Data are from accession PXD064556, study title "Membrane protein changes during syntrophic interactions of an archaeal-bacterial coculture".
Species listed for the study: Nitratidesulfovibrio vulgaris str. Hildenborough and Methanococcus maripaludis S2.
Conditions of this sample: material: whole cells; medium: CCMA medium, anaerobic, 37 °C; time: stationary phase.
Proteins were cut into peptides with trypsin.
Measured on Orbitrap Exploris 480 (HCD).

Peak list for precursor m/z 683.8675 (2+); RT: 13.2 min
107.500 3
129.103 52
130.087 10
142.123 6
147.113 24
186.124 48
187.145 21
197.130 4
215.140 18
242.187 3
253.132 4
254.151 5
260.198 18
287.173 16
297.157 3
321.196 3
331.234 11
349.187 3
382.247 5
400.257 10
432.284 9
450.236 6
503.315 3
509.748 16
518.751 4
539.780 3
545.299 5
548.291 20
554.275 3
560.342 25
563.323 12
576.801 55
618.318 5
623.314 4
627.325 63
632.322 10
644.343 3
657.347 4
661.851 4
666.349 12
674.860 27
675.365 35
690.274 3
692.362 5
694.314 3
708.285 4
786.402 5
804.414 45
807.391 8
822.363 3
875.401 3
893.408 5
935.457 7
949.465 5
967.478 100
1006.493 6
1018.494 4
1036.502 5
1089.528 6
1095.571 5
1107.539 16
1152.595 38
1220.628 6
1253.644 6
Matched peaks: 967.478 y9+, 627.325 y12++, 576.801 y11++, 129.103 y1-H2O+, 186.124 internal GK, 804.414 y8+, 1152.595 y11+, 675.365 y7+, 674.860 prec-H2O++, 560.342 y6+, 147.113 y1+, 187.145 a2+, 548.291 y10++, 260.198 y2+, 215.140 b2+, 1107.539 b11+, 287.173 internal TGK, 509.748 b10-H2O++, 563.323 b5+, 331.234 y3+, 400.257 b4+, 130.087 y1-NH3+, 432.284 y4+, 807.391 b7+, 935.457 b9+, 450.236 internal TGKY, 1220.628 b12+, 1253.644 y12+, 1089.528 b11-H2O+, 618.318 y12-H2O++, 1095.571 y10+, 1036.502 b10+, 254.151 b3-H2O+, 786.402 y8-H2O+, 382.247 b4-H2O+, 692.362 b6+, 949.465 y9-H2O+, 1018.494 b10-H2O+, 518.751 b10++, 197.130 b2-H2O+, 242.187 y2-H2O+, 503.315 y5+, 554.275 b11++, 349.187 internal GKY, 539.780 y10-NH3++
Suggested sequence: LTGKYEDGATALK, probability 99%
Modified residues: none
Monoisotopic mass: 1365.7140 Da
Error: +4.7 ppm
Matched intensity: 90%
Backbone bonds with an ion: 12 of 12
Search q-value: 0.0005
Peptide ends: one end was not made by the enzyme
Residues whose order the peaks leave open: none